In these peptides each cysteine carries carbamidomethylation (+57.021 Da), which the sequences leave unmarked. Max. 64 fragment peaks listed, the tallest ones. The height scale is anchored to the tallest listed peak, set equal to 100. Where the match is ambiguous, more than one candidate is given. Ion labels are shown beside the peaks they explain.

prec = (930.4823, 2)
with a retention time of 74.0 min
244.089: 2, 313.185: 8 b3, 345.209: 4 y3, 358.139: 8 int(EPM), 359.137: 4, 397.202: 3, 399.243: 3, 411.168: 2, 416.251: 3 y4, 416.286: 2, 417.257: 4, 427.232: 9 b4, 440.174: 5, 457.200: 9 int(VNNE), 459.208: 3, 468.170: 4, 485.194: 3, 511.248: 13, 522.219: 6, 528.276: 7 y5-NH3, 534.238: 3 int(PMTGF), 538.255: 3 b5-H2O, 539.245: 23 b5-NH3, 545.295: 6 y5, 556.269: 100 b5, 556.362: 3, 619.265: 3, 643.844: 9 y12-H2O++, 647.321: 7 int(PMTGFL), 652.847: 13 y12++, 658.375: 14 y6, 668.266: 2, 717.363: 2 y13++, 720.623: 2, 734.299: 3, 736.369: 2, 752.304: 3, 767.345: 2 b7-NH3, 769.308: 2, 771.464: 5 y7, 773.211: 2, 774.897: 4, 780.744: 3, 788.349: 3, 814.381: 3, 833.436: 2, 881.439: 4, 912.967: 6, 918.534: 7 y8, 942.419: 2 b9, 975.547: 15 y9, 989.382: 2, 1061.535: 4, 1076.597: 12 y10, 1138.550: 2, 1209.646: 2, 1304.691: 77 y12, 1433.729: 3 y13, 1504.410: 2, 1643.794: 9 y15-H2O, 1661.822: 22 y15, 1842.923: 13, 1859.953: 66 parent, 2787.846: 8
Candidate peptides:
1) VVNNEPMTGFLIEATPK (confident)
Mods: none
Calculated monoisotopic mass: 1858.9499 Da
Error: +0.1 ppm
Intensity explained: 77%
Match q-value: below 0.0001
Neutral mass: 1858.950 Da
Order not shown by the fragments: P6-M7, T15-K17

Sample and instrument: Proteolysis was carried out with trypsin. What were the spectra measured on? timsTOF Pro.